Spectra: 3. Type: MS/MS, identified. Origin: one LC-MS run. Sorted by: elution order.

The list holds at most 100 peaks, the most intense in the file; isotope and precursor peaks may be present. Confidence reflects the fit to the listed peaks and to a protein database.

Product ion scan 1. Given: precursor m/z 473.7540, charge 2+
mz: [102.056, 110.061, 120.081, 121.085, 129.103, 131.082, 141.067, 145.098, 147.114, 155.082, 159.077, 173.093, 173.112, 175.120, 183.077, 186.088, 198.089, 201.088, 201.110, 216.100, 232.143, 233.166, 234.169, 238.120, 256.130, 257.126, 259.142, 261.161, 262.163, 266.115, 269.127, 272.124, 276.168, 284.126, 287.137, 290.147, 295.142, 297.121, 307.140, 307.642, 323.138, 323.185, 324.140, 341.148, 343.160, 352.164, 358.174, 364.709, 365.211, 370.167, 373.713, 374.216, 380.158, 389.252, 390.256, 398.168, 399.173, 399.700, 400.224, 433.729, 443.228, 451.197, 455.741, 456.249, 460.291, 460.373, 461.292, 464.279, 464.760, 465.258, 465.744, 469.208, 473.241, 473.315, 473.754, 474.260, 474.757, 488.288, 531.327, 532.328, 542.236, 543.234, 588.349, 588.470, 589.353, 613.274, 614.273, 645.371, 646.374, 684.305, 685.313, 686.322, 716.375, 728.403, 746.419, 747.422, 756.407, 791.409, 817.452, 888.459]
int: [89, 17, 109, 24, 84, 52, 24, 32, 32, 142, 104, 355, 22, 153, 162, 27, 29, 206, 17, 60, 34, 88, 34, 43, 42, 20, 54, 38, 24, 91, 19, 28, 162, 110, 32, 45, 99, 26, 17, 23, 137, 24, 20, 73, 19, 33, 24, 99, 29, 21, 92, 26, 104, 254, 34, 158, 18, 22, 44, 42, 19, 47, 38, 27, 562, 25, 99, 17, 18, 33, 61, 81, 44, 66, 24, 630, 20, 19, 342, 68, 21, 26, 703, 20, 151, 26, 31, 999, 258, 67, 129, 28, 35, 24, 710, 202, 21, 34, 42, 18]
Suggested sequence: EATGGAALTR
Confidence: 0.99
Monoisotopic mass: 945.4880 Da
Protein: DUF169 domain-containing protein (C3Y92_03800, A0A4P6HJ04)
Assignments: 175.12 (y1), 276.17 (y2), 389.25 (y3), 460.29 (y4), 531.33 (y5), 588.35 (y6), 645.37 (y7), 746.42 (y8), 373.71 (y8++), 817.45 (y9), 201.09 (b2), 259.14 (y2-NH3), 728.40 (y8-H2O), 364.71 (y8-H2O++), 400.22 (y9-H2O++), 183.08 (b2-H2O), 284.13 (b3-H2O), 341.15 (b4-H2O), 398.17 (b5-H2O), 469.21 (b6-H2O), 102.06 (a1), 173.09 (a2), 473.75 (precursor++), 131.08 (internal-TG-CO), 141.07 (internal-TG-H2O), 159.08 (internal-TG), 186.09 (internal-GGA), 198.09 (internal-TGG-H2O), 216.10 (internal-TGG), 257.13 (internal-GGAA), 287.14 (internal-ATGG), 365.21 (y8-H2O++ M+1), 374.22 (y8++ M+1), 390.26 (y3 M+1), 399.17 (b5-H2O M+1), 461.29 (y4 M+1), 532.33 (y5 M+1), 589.35 (y6 M+1), 646.37 (y7 M+1), 747.42 (y8 M+1)

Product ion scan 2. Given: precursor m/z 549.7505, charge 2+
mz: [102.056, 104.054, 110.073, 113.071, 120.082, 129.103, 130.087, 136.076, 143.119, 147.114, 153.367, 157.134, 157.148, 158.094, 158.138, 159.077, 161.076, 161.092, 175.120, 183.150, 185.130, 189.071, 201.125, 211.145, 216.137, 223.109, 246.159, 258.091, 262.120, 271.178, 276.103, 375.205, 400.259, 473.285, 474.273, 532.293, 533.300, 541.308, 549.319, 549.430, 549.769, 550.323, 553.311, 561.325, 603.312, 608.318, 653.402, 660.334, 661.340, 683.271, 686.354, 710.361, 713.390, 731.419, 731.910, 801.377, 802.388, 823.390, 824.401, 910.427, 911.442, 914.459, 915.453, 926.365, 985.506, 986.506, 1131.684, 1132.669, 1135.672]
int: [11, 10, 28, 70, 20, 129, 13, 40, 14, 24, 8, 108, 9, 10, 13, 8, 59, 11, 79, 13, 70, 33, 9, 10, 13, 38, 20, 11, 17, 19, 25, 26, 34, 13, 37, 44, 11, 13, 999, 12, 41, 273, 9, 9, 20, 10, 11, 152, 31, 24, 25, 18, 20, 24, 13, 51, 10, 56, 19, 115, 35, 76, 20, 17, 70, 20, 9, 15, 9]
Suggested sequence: GMSYGEVEAR
Confidence: 0.99
Monoisotopic mass: 1097.4812 Da
Protein: Thioesterase (C3Y92_13265, A0A4P6HLR9)
Assignments: 175.12 (y1), 246.16 (y2), 375.21 (y3), 474.27 (y4), 603.31 (y5), 660.33 (y6), 823.39 (y7), 910.43 (y8), 189.07 (b2), 276.10 (b3), 158.09 (y1-NH3), 258.09 (b3-H2O), 161.08 (a2), 102.06 (imm(E)), 104.05 (imm(M)), 136.08 (imm(Y)), 661.34 (y6 M+1)

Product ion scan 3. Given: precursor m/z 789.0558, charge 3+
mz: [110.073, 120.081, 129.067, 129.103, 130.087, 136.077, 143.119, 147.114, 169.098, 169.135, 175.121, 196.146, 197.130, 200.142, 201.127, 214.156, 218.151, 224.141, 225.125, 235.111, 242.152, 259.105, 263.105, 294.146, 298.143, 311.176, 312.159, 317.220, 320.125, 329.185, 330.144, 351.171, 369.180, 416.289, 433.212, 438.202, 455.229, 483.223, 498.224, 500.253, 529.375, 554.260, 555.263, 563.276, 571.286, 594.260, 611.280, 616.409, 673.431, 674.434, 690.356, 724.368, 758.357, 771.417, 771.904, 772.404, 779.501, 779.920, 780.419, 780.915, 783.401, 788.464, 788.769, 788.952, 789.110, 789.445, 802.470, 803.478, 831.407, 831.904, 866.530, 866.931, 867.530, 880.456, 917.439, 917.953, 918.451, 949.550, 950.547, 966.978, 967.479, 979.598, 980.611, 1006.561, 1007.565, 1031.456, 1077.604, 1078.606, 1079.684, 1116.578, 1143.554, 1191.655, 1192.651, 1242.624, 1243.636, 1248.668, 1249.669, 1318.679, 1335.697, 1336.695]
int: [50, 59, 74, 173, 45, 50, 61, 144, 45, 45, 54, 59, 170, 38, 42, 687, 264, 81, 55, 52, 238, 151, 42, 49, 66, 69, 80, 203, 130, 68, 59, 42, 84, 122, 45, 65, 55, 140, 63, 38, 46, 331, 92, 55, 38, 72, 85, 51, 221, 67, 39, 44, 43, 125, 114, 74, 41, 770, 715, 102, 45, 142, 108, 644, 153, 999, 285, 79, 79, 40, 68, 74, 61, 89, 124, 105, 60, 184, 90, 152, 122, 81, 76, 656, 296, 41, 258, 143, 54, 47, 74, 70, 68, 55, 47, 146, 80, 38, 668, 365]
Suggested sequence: DFGIVTAGSGNTEHVGVSYDALR
Confidence: 0.90
Monoisotopic mass: 2364.1346 Da
Protein: FMN-binding glutamate synthase family protein (C3Y92_08075, A0A4P6HPT4)
Assignments: 175.12 (y1), 724.37 (y6), 880.46 (y8), 1116.58 (y10), 831.41 (y16++), 866.93 (y17++), 917.44 (y18++), 966.98 (y19++), 263.11 (b2), 320.13 (b3), 433.21 (b4), 235.11 (a2), 110.07 (imm(H)), 120.08 (imm(F)), 136.08 (imm(Y)), 831.90 (y16++ M+1), 967.48 (y19++ M+1)
Likely interfering peptide: QISGNAGFEGSIVVAK (2+), giving 147.11 (y1), 218.15 (y2), 242.15 (b2), 317.22 (y3), 329.19 (b3), 416.29 (y4), 500.25 (b5), 529.38 (y5), 571.29 (b6), 616.41 (y6), 673.43 (y7), 802.47 (y8), 1006.56 (y10), 1077.60 (y11), 1248.67 (y13), 1335.70 (y14)

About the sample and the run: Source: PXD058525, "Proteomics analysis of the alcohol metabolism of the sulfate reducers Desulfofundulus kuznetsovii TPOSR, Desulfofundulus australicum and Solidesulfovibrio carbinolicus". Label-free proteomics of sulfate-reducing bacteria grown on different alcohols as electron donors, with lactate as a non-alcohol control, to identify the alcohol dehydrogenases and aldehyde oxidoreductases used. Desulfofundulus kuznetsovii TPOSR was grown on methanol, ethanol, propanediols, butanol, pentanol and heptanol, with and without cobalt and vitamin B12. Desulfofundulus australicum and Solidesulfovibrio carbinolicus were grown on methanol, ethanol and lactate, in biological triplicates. The sample: material: cells; genotype: wild type; treatment: electron donor: methanol; dose: 20 mM; medium: sulfate basal medium with cobalt and vitamin B12; time: mid-exponential phase. The sample was digested using trypsin. These are HCD spectra acquired on Orbitrap Exploris 480.